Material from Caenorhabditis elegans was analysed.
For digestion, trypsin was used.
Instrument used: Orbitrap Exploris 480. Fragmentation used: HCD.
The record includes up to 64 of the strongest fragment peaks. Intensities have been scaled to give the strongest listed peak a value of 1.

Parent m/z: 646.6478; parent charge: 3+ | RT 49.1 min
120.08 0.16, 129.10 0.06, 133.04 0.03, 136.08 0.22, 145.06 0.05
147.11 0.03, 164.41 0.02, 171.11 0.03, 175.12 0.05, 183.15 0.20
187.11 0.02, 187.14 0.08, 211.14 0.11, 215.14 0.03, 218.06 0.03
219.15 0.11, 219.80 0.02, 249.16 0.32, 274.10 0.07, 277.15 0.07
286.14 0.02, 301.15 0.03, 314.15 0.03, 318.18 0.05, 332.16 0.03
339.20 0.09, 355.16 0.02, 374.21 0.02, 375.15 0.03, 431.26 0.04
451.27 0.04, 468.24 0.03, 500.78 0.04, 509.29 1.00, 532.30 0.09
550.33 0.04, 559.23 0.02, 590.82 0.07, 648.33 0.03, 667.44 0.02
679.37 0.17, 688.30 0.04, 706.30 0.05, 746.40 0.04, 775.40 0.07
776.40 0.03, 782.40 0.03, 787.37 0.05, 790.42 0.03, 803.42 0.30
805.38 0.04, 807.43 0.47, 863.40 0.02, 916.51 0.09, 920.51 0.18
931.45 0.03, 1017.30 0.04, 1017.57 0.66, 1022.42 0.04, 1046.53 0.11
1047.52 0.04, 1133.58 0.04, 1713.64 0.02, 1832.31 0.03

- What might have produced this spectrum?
  SGETPSFVGC[Carbamidomethyl]IGDVTLNGK
How sure: confident, 99%

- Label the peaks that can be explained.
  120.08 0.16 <imm F>, 129.10 0.06 <y1-H2O>, 133.04 0.03 <imm C(cam)>, 136.08 0.22 <?>, 145.06 0.05 <b2>
147.11 0.03 <y1>, 164.41 0.02 <?>, 171.11 0.03 <?>, 175.12 0.05 <?>, 183.15 0.20 <?>
187.11 0.02 <y2-NH3>, 187.14 0.08 <?>, 211.14 0.11 <?>, 215.14 0.03 <?>, 218.06 0.03 <?>
219.15 0.11 <?>, 219.80 0.02 <?>, 249.16 0.32 <?>, 274.10 0.07 <b3>, 277.15 0.07 <?>
286.14 0.02 <TPS internal>, 301.15 0.03 <y3-NH3>, 314.15 0.03 <PSF-H2O internal>, 318.18 0.05 <y3>, 332.16 0.03 <PSF internal>
339.20 0.09 <?>, 355.16 0.02 <?>, 374.21 0.02 <?>, 375.15 0.03 <b4>, 431.26 0.04 <y4>
451.27 0.04 <?>, 468.24 0.03 <?>, 500.78 0.04 <?>, 509.29 1.00 <?>, 532.30 0.09 <y5>
550.33 0.04 <?>, 559.23 0.02 <b6>, 590.82 0.07 <?>, 648.33 0.03 <?>, 667.44 0.02 <?>
679.37 0.17 <?>, 688.30 0.04 <b7-H2O>, 706.30 0.05 <b7>, 746.40 0.04 <y7>, 775.40 0.07 <?>
776.40 0.03 <?>, 782.40 0.03 <y15²⁺>, 787.37 0.05 <b8-H2O>, 790.42 0.03 <?>, 803.42 0.30 <y8>
805.38 0.04 <b8>, 807.43 0.47 <?>, 863.40 0.02 <?>, 916.51 0.09 <y9>, 920.51 0.18 <?>
931.45 0.03 <?>, 1017.30 0.04 <?>, 1017.57 0.66 <?>, 1022.42 0.04 <b10>, 1046.53 0.11 <?>
1047.52 0.04 <?>, 1133.58 0.04 <y11>, 1713.64 0.02 <?>, 1832.31 0.03 <?>